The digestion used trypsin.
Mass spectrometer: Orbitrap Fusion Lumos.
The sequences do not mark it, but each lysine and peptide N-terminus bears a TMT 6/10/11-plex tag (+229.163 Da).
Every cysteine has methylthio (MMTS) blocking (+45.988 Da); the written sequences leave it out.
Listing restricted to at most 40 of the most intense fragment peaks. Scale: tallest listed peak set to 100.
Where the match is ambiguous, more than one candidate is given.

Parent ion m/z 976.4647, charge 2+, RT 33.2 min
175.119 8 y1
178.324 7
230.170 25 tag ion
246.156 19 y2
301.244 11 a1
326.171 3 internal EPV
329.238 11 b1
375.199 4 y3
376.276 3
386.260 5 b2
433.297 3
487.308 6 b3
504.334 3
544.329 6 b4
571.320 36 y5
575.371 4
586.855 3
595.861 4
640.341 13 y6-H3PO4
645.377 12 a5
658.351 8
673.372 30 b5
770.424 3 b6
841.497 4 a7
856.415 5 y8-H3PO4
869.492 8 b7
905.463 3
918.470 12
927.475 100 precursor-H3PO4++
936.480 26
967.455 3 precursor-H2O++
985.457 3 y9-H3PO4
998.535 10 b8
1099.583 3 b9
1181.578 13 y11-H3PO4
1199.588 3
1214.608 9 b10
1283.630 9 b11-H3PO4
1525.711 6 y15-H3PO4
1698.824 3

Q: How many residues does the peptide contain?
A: Peptide length = 16 residues.

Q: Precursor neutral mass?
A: First m/z − 1.00728, then × 2: 1950.915 Da.

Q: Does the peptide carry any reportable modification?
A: Yes, the following: phosphorylation on S11.

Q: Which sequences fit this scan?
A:
* VGTGEPVETDS(+79.97)PVEAR [0.99]

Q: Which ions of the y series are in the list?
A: y1, y2, y3 and y5.